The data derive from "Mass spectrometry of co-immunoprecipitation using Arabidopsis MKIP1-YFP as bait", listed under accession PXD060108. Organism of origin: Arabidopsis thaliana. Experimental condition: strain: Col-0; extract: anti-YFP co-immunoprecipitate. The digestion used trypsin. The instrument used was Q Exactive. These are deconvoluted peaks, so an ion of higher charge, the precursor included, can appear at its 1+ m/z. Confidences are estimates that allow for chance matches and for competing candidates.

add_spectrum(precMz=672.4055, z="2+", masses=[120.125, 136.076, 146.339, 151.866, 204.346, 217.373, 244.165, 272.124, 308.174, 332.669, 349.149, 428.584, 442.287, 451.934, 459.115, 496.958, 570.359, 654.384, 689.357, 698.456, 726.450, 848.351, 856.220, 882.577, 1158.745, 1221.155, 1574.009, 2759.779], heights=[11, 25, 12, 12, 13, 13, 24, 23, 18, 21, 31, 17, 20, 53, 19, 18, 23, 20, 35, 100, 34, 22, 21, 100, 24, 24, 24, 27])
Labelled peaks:
  698.456 y6+
  882.577 y8+
  1158.745 y10+
  349.149 b3+
  136.076 immonium Y
Leading candidate: NAYLALPVILTR - 90%
Backbone bonds with an ion: 4 of 11
Neutral mass: 1342.796 Da